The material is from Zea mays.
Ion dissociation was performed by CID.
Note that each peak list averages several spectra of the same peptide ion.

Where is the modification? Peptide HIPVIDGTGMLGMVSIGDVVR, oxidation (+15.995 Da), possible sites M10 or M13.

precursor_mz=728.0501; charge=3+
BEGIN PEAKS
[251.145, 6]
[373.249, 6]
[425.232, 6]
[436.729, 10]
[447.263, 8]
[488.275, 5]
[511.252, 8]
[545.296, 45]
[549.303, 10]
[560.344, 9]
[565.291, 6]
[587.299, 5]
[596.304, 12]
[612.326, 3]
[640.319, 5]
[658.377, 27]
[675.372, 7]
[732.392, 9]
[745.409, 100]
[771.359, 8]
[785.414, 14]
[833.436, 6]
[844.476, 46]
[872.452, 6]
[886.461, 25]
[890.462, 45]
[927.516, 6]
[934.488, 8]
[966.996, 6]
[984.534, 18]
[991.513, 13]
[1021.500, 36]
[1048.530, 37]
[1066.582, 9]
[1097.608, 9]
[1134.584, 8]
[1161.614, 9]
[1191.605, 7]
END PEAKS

Modification at M13 explains y9 at 991.513, b10 at 1021.500 and y10 at 1048.530; modification at M10 does not. The modification is placed on M13, which gives HIPVIDGTGMLGM[Oxidation]VSIGDVVR.

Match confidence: 99%
Ions assigned: 373.249 y3 | 488.275 y4 | 545.296 y5 | 658.377 y6 | 745.409 y7 | 844.476 y8 | 991.513 y9 | 1048.530 y10 | 1161.614 y11 | 251.145 b2 | 447.263 b4 | 560.344 b5 | 675.372 b6 | 732.392 b7 | 833.436 b8 | 890.462 b9 | 1021.500 b10 | 511.252 b10^2 | 1134.584 b11 | 1191.605 b12 | 596.304 b12^2 | 927.516 y9-CH4SO | 984.534 y10-CH4SO | 1097.608 y11-CH4SO | 872.452 b9-H2O | 436.729 b9-H2O^2 | 587.299 b12-H2O^2 | 425.232 int. PVID